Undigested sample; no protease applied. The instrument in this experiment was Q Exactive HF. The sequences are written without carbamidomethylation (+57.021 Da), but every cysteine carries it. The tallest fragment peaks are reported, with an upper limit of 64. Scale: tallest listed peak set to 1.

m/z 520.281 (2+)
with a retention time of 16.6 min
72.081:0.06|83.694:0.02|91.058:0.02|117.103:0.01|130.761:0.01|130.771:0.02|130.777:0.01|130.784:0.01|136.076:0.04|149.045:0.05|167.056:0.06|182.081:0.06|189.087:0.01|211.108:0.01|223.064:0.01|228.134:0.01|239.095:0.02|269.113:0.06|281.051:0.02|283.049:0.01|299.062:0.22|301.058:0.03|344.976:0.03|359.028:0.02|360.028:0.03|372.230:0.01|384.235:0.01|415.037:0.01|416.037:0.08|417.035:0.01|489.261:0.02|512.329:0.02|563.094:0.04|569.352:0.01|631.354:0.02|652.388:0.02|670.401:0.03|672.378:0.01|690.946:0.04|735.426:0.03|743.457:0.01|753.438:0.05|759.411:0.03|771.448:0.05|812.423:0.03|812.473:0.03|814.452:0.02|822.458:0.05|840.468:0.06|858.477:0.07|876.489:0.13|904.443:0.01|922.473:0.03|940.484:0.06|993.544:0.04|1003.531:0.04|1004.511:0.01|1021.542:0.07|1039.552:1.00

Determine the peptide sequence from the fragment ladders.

Precursor m/z 520.281 at 2+ works out to 1038.547 Da neutral mass.

y series from the C-terminal end, starting value H2O + H+ (19.018):
y1 182.081: +163.063 = Y
y2 269.113: +87.032 = S
y? 812.423: +543.310 = a stretch of undetermined residues
y? 940.484: +128.061 = Q
The gap from the last y ion to the whole peptide (MH+) is 99.07, which corresponds to V

In the b series, reading runs from the N-terminus and begins at a proton (1.007):
b2 228.134: +227.127 = possibly A + R, or L/I + N, or Q + V (order not shown)
b3 384.235: +156.101 = R
b4 512.329: +128.094 = K
b5 569.352: +57.023 = G
b6 670.401: +101.049 = T
b7 771.448: +101.047 = T
b8 858.477: +87.029 = S
Subtracting water and the last b ion from MH+: 163.07 = Y

Peptide match VQRKGTTSY; calc. mass 1038.546 Da.

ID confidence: secure
Labelled peaks: Imm-V 72.08, Imm-Y 136.08, y(1)+ 182.08, b(2)-NH3+ 211.11, b(2)+ 228.13, y(2)+ 269.11, b(3)+ 384.24, b(4)+ 512.33, b(5)+ 569.35, b(6)-H2O+ 652.39, b(6)+ 670.40, a(7)+ 743.46, b(7)-H2O+ 753.44, b(7)+ 771.45, y(7)+ 812.42, b(8)-H2O+ 840.47, b(8)+ 858.48, y(8)-H2O+ 922.47, y(8)+ 940.48, precursor+ 1039.55